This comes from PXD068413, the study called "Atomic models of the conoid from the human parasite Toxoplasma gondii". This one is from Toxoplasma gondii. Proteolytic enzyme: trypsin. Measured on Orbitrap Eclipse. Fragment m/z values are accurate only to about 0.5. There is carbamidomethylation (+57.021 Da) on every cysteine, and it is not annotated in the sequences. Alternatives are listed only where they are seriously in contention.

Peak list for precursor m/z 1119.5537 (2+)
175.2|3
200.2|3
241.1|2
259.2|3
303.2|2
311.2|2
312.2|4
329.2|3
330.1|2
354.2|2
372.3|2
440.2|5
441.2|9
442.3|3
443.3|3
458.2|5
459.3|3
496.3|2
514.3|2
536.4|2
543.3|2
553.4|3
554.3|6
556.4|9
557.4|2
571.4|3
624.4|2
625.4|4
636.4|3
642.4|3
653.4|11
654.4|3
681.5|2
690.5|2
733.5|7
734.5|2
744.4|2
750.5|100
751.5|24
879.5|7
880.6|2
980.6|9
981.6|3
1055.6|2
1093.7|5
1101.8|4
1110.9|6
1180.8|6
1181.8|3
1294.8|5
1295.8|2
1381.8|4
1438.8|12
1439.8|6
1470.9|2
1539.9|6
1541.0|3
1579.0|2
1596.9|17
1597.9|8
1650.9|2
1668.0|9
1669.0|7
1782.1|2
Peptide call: QAEELAGTGSNSLTEPPPGVQR, 0.99
Chemical formula: C93H152N28O36
Calculated mass: 2237.0924 Da
Intensity explained: 89%
Bond coverage: 19 of 21
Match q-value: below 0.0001
Source protein: GYF domain-containing protein (TGME49_311880, A0A125YI95)
Protein positions: 453-474
Neutral mass: 2237.093 Da
Peak labels:
mz,ion
750.5,y7
751.5,y7 iso1
1596.9,y16
1438.8,y14
653.4,y6
1668.0,y17
441.2,b4-NH3
980.6,y9
556.4,y5
1597.9,y16 iso1
1669.0,y17 iso1
733.5,y7-NH3
879.5,y8
1439.8,y14 iso1
1539.9,y15
1180.8,y11
554.3,b5-NH3
1093.7,y10
440.2,b4-H2O
1294.8,y12
458.2,b4
1381.8,y13
312.2,b3-NH3
625.4,b6-NH3
654.4,y6 iso1
553.4,b5-H2O
571.4,b5
1541.0,y15 iso1
175.2,y1
200.2,b2
329.2,b3
981.6,y9 iso1
636.4,y6-NH3
642.4,b6
1181.8,y11 iso1
557.4,y5 iso1
1650.9,y17-NH3
1055.6,y21^2
303.2,y2
1579.0,y16-H2O
734.5,y7-NH3 iso1
543.3,a5
624.4,b6-H2O
1470.9,b15-H2O
311.2,b3-H2O
1295.8,y12 iso1
681.5,b7-H2O
880.6,y8 iso1